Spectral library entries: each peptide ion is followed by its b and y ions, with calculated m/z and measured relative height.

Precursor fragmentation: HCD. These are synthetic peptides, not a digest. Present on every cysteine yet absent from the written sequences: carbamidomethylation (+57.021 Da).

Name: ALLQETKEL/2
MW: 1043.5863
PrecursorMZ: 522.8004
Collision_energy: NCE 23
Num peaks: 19
132.102 46 y1
185.128 76 b2
261.145 16 y2
298.213 36 b3
374.198 7 y6(2+)
389.239 14 y3
392.732 4 b7(2+)
426.271 15 b4
430.740 100 y7(2+)
457.253 25 b8(2+)
487.282 10 y8(2+)
490.287 22 y4
555.314 10 b5
619.330 47 y5
656.361 10 b6
747.388 79 y6
784.456 14 b7
860.472 88 y7
913.499 53 b8

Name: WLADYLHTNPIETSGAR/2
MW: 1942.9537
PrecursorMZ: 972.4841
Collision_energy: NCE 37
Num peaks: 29
175.119 28 y1
246.156 3 y2
300.171 47 b2
303.178 10 y3
371.208 13 b3
390.210 19 y4
415.722 2 y8(2+)
486.235 19 b4
491.257 50 y5
591.797 13 y11(2+)
620.300 19 y6
648.339 1 y12(2+)
649.298 13 b5
729.870 2 y13(2+)
733.384 6 y7
762.382 4 b6
787.384 4 y14(2+)
822.902 2 y15(2+)
830.437 100 y8
899.441 6 b7
944.480 58 y9
1000.489 3 b8
1045.527 83 y10
1114.532 3 b9
1182.586 70 y11
1295.670 23 y12
1458.734 8 y13
1573.760 5 y14
1644.798 9 y15

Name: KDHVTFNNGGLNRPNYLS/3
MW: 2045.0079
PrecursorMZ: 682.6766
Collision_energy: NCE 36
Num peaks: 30
106.050 64 y1
110.071 100 Imm-H
219.134 42 y2
244.129 10 b2
364.690 3 b6(2+)
381.188 26 b3
382.197 3 y3
421.711 10 b7(2+)
478.733 13 b8(2+)
480.257 61 b4
488.764 10 y8(2+)
507.244 13 b9(2+)
535.754 13 b10(2+)
581.304 29 b5
592.296 6 b11(2+)
593.293 10 y5
727.368 23 b13(2+)
728.373 23 b6
749.394 10 y6
775.895 13 b14(2+)
832.916 100 b15(2+)
833.421 74 y15(2+)
842.416 19 b7
863.437 35 y7
914.448 64 b16(2+)
959.464 68 y17(2+)
976.521 13 y8
1033.542 16 y9
1070.501 10 b10
1090.564 13 y10

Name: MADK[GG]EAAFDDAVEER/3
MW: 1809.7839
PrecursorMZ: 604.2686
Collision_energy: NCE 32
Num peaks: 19
175.119 18 y1
203.085 14 b2
304.162 29 y2
318.112 5 b3
380.668 3 b6(2+)
416.187 5 b7(2+)
433.204 48 y3
532.273 59 y4
603.310 61 y5
689.292 8 b5
718.337 75 y6
760.329 13 b6
831.367 29 b7
833.364 100 y7
840.379 5 y14(2+)
980.432 45 y8
1051.469 15 y9
1122.506 15 y10
1251.549 10 y11

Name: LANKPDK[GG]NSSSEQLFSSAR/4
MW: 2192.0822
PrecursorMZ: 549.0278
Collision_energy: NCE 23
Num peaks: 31
175.119 1 y1
185.128 6 b2
210.614 3 y4(2+)
246.156 2 y2
284.148 19 y5(2+)
299.171 2 b3
333.188 13 y3
340.690 5 y6(2+)
404.719 3 y7(2+)
420.220 79 y4
427.266 3 b4
462.560 5 b12(3+)
498.267 1 b8(2+)
505.246 29 b13(3+)
541.783 1 b9(2+)
542.941 11 b14(3+)
567.289 100 y5
585.299 1 b10(2+)
591.964 2 b15(3+)
620.974 3 b16(3+)
628.815 3 b11(2+)
639.346 2 b6
670.328 5 y17(3+)
680.373 24 y6
693.336 21 b12(2+)
694.007 6 y18(3+)
757.366 95 b13(2+)
808.431 4 y7
813.908 55 b14(2+)
883.919 1 y15(2+)
887.442 2 b15(2+)

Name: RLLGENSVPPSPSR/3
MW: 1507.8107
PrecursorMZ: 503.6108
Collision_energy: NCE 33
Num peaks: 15
175.119 3 y1
270.192 2 b2
272.148 10 y5(2+)
320.674 55 y6(2+)
359.204 4 y3
383.277 5 b3
385.711 8 b7(2+)
440.298 3 b4
446.236 5 y4
543.289 30 y5
569.341 10 b5
640.341 100 y6
683.383 11 b6
770.416 37 b7
869.484 15 b8

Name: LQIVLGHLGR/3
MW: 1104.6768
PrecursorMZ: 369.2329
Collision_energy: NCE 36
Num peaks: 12
175.119 30 y1
232.140 24 y2
241.645 34 y4(2+)
242.150 30 b2
270.156 23 y5(2+)
326.698 17 y6(2+)
345.224 49 y3
376.232 2 y7(2+)
482.283 20 y4
539.305 100 y5
652.389 92 y6
751.457 38 y7

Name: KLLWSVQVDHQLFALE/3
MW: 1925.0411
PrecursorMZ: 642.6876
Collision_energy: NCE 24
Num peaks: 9
148.060 45 y1
261.145 20 y2
332.182 3 y3
479.250 1 y4
667.864 5 b11(2+)
724.406 18 b12(2+)
797.941 27 b13(2+)
833.459 100 b14(2+)
890.001 39 b15(2+)

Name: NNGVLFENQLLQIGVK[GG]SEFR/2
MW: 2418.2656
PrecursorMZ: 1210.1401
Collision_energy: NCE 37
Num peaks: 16
175.119 12 y1
229.093 63 b2
286.115 73 b3
322.187 24 y2
385.183 26 b4
538.262 28 y4
780.400 25 y5
936.490 100 y7
1049.574 56 y8
1177.632 52 y9
1290.716 55 y10
1403.801 34 y11
1531.859 21 y12
1645.902 27 y13
1774.945 21 y14
1922.013 12 y15